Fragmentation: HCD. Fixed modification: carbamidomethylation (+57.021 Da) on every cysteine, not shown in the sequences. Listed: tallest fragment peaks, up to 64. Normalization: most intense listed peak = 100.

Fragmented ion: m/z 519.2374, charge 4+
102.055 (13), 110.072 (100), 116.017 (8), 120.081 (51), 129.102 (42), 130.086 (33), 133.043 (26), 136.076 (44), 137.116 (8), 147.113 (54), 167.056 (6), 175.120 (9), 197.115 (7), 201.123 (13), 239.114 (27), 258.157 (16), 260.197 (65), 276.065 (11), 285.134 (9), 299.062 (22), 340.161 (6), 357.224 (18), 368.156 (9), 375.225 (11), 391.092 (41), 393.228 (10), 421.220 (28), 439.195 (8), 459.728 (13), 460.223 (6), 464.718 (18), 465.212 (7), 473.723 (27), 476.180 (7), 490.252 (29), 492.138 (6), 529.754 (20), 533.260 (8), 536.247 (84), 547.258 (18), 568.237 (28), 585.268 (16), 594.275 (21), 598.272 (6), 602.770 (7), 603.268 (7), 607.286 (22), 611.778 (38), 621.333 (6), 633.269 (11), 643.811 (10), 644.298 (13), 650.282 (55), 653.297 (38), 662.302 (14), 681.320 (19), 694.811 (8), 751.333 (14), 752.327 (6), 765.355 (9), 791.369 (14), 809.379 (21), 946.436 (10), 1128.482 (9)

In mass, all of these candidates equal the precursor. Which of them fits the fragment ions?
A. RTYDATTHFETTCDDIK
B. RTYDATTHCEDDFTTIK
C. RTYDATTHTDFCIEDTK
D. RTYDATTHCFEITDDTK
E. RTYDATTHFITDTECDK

(A)
Matching b and y ions: 17 for A, 11 for B, 11 for C, 10 for D and 11 for E.

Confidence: confident, 99%
Fragment annotation:
110.072 → immonium H
536.247 → b4
260.197 → y2
650.282 → y5
147.113 → y1
120.081 → immonium F
136.076 → immonium Y
129.102 → y1-18
391.092 → int(CDD)
653.297 → b11-18^2
611.778 → b10^2
130.086 → y1-17
490.252 → y4
421.220 → b3
239.114 → int(TH)
473.723 → b8^2
133.043 → immonium C(cam)
607.286 → b5
809.379 → b7
547.258 → b9^2
464.718 → b8-18^2
258.157 → b2
751.333 → y6
791.369 → b7-18
662.302 → b11^2
102.055 → immonium E
375.225 → y3
276.065 → int(CD)
393.228 → a3
946.436 → b8
285.134 → int(HF)
1128.482 → y9
465.212 → b8-17^2
603.268 → b10-17^2
602.770 → b10-18^2
492.138 → int(TCDD)
340.161 → int(TTH)